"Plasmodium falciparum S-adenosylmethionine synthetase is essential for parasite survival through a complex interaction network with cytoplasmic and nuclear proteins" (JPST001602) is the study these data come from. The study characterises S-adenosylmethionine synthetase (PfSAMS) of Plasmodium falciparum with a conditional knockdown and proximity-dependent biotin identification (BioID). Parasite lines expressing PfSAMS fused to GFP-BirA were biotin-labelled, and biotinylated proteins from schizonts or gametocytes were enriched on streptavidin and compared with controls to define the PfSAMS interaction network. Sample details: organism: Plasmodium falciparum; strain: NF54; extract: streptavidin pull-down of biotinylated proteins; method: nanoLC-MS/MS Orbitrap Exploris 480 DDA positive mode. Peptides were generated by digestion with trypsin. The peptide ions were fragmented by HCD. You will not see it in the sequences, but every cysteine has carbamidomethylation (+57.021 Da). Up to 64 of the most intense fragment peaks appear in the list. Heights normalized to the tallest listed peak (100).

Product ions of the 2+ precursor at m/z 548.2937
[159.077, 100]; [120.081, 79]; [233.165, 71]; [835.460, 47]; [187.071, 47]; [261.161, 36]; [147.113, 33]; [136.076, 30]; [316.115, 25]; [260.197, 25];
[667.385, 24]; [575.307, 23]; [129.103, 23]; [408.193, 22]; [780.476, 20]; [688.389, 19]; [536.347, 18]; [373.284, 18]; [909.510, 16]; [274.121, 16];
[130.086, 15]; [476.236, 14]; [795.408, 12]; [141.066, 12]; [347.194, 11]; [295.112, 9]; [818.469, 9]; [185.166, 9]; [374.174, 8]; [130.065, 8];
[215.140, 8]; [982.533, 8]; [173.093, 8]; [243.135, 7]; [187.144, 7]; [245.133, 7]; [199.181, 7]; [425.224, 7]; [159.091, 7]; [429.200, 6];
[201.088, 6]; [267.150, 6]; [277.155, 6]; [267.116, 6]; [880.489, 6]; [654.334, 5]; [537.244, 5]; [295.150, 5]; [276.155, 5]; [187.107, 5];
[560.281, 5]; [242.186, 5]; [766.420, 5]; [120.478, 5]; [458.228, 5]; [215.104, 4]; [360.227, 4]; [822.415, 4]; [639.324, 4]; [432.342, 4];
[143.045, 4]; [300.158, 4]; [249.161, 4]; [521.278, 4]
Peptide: DAELMYLLK (prob. 99%)
Modifications: none
Elemental formula: C50H82N10O15S
Backbone bonds with an ion: 7 of 8
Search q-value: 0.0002
Marked peaks: 159.077 is a2, 187.071 is b2, 147.113 is y1, 136.076 is imm(Y), 316.115 is b3, 260.197 is y2, 667.385 is y5, 129.103 is y1-H2O, 408.193 is LMY internal, 780.476 is y6, 536.347 is y4, 373.284 is y3, 909.510 is y7, 130.086 is y1-NH3, 374.174 is ELM internal, 429.200 is b4, 242.186 is y2-H2O, 521.278 is LMYL internal
Likely interfering peptide: LFFLVEAEK/2 at m/z 548.31, with 261.161 is b2, 276.155 is y2, 347.194 is y3, 476.236 is y4, 575.307 is y5, 688.389 is y6, 835.460 is y7, 982.533 is y8